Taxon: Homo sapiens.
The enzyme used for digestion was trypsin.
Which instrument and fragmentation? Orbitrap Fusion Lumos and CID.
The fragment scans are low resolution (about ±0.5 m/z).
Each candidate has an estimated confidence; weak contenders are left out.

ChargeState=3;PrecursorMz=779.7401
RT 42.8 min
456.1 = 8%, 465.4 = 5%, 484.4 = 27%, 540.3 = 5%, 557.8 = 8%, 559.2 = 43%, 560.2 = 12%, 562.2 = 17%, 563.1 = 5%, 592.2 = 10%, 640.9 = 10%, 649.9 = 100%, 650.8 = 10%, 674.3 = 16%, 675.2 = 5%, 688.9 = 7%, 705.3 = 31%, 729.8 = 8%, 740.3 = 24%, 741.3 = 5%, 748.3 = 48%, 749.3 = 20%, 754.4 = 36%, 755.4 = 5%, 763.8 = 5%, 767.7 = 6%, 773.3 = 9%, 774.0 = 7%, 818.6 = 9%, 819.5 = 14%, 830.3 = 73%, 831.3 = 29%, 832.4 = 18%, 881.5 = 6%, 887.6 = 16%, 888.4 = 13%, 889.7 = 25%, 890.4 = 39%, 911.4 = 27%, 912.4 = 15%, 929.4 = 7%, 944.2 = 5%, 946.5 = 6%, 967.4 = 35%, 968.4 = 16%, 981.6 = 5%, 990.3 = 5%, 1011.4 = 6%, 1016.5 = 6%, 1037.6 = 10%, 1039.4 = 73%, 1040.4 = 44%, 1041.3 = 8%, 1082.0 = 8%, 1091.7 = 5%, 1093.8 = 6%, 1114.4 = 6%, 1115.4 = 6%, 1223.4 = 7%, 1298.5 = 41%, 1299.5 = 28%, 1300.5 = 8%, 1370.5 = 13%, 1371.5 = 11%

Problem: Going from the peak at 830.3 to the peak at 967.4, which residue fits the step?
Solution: Gap of 137.1 observed, consistent with residue mass 137.1 for histidine (H).

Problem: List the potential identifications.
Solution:
1) (tmt)-ANFWYQPSFHGVDLSALR - confident

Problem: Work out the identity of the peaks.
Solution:
  456.1 b5++
  484.4 y9++
  557.8 y10++
  559.2 y5
  560.2 y5 isotope
  562.2 b3
  563.1 b3 isotope
  592.2 y11-H2O++
  640.9 y12-H2O++
  649.9 y12++
  674.3 y6
  675.2 y6 isotope
  748.3 b4
  749.3 b4 isotope
  754.4 b10++
  773.3 y7
  830.3 y8
  831.3 y8 isotope
  889.7 b13++
  911.4 b5
  912.4 b5 isotope
  946.5 b14++
  967.4 y9
  968.4 y9 isotope
  1011.4 a6
  1016.5 b16-H2O++
  1039.4 b6
  1040.4 b6 isotope
  1082.0 b17++
  1114.4 y10
  1223.4 b8
  1298.5 y12
  1299.5 y12 isotope
  1370.5 b9
  1371.5 b9 isotope

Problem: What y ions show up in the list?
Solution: y5, y6, y7, y8, y9, y10 and y12.